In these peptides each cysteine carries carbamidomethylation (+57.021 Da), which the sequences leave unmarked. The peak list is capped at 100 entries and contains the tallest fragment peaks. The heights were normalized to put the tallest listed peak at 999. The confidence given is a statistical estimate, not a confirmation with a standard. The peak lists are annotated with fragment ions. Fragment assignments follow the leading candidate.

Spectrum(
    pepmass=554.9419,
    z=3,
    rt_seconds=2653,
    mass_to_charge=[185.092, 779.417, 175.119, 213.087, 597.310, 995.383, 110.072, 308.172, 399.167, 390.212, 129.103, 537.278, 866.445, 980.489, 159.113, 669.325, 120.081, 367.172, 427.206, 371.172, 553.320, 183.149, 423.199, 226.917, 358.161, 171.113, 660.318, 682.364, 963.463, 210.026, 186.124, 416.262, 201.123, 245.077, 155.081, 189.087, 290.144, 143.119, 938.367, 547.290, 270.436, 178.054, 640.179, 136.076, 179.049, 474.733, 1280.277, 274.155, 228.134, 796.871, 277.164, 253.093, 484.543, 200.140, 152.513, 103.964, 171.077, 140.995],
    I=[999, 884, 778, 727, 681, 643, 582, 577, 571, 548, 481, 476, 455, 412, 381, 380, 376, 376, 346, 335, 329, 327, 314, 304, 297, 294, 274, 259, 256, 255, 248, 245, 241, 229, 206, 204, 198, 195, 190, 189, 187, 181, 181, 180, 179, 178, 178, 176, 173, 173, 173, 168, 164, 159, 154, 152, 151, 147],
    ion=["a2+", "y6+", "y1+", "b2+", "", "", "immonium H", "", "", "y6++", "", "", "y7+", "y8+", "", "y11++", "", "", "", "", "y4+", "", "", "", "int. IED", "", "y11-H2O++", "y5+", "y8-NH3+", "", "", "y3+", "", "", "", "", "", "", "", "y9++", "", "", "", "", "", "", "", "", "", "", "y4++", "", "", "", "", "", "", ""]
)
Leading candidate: DPIEDINSPEHIQR
Certainty: 99%
Modified residues: none
Molecular formula: C70H111N21O26
Mass error: +1.8 ppm
Matched intensity: 41%
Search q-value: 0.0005
Order not shown by the fragments: D1-P2, E4-D5, I12-Q13

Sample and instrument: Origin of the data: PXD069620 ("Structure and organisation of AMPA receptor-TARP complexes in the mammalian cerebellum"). Origin (species): Sus scrofa domesticus. Digestion of the proteins employed trypsin. These are HCD spectra acquired on Q Exactive Plus.